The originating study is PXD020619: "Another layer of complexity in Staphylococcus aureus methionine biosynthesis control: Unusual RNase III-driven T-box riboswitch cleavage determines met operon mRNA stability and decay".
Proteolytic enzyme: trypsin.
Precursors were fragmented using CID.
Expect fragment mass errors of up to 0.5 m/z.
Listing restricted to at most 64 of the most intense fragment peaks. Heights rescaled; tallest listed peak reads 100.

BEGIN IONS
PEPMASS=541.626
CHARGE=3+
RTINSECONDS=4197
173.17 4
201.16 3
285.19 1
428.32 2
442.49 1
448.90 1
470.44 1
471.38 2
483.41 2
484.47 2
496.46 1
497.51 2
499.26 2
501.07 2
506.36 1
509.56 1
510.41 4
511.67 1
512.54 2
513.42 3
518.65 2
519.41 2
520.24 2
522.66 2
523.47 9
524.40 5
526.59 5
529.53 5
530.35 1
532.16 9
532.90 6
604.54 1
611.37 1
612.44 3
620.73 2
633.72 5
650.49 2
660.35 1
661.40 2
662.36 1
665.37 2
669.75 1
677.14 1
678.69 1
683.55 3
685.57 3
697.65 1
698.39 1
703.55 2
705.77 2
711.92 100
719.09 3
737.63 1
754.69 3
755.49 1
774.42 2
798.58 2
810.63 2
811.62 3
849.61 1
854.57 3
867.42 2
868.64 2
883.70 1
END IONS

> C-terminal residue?
Residue: lysine (K).

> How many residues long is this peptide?
15 residues in total.

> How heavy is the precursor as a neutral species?
(m/z − 1.00728) × 3 = 1621.856 Da.

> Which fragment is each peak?
532.16 y4; 661.40 y5; 633.72 y11++; 683.55 y12++; 711.92 y13++; 201.16 b2; 173.17 a2

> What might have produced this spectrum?
SIGVAHANVIEYVDK[+8.0142]
Estimated confidence: 0.99

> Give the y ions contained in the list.
y4, y5, y11, y12 and y13.

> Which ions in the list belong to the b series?
b2.

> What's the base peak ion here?
Peak m/z 711.92 -> y13++: the last 13 residues (GVAHANVIEYVDK), charge 2+.

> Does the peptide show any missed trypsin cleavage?
It has none.